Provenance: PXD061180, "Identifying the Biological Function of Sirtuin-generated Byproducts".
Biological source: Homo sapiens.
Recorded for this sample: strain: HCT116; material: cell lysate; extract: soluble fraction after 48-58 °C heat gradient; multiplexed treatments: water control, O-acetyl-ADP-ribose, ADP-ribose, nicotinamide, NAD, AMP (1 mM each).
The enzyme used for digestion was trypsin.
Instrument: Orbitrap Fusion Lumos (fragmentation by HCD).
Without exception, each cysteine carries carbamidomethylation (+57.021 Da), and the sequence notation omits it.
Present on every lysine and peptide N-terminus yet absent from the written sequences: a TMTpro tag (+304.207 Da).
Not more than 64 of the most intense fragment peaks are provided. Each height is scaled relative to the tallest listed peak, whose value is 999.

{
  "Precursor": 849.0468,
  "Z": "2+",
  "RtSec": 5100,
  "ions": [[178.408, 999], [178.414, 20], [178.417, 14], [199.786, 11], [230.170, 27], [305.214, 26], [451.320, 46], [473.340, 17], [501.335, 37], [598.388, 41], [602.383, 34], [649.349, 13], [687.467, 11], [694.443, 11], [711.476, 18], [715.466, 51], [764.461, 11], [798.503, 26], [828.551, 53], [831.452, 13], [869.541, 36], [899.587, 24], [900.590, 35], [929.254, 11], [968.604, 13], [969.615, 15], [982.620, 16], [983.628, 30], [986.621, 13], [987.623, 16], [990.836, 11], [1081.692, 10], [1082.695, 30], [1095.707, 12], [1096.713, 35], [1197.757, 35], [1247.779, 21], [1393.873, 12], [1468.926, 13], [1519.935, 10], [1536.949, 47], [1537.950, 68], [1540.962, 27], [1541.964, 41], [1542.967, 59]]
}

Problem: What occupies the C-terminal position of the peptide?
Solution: That is lysine (K).

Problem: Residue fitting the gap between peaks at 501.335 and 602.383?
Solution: Subtraction gives 101.048, which matches the residue mass of threonine (T) (101.048).

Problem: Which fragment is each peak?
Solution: 451.320 -> y1 +K, 598.388 -> y2 +F, 711.476 -> y3 +L, 798.503 -> y4 +S, 869.541 -> y5 +A, 982.620 -> y6 +L, 1095.707 -> y7 +L, 501.335 -> b2 +PV, 602.383 -> b3 +T, 715.466 -> b4 +L, 828.551 -> b5 +L, 899.587 -> b6 +A, 986.621 -> b7 +S, 694.443 -> y3-NH3, 968.604 -> b7-H2O, 1081.692 -> b8-H2O, 473.340 -> a2, 305.214 -> whole tag, 969.615 -> b7-H2O 13C, 987.623 -> b7 13C

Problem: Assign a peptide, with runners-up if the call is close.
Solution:
1) PVTLLASLFK	high

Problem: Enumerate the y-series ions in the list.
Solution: y1, y2, y3, y4, y5, y6 and y7.